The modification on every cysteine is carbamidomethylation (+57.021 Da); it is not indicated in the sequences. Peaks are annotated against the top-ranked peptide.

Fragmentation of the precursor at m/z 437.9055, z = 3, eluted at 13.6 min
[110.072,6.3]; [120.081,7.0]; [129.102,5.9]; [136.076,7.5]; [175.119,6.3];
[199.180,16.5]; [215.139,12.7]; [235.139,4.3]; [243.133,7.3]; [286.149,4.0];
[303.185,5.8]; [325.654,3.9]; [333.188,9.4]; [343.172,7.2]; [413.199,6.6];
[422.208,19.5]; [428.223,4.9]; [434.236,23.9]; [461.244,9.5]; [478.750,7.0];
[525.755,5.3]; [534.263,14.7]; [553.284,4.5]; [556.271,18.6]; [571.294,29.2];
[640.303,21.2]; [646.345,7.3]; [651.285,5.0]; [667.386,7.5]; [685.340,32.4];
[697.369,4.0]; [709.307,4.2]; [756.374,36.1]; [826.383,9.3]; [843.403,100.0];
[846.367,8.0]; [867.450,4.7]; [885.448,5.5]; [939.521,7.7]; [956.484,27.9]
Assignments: y8+ = 843.403 | y7+ = 756.374 | y6+ = 685.340 | y5+ = 571.294 | y9+ = 956.484 | y4+ = 434.236 | y8++ = 422.208 | a2+ = 199.180 | y10-H2O++ = 534.263 | int LE-CO = 215.139 | y3+ = 333.188 | y8-NH3+ = 826.383 | int LE = 243.133 | y6++ = 343.172 | y9++ = 478.750 | y8-H2O++ = 413.199 | y1+ = 175.119 | imm H = 110.072 | y5-H2O+ = 553.284 | y5++ = 286.149
ID: LLELSANHTASR
Match probability: 0.98
Other possibilities: none
Formula: C55H94N18O19 | Theoretical neutral mass: 1310.6943 Da | Mass error: +0.3 ppm | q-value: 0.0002

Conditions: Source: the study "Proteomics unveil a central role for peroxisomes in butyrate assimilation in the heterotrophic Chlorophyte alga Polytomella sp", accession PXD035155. Sample origin: Polytomella sp. SAG 198.80. Sample details: strain: SAG 198.80; material: cells; medium: HBP medium with butyrate (1 gC/L); time: exponential growth phase. Digestion enzyme: trypsin. MS used: Q Exactive HF.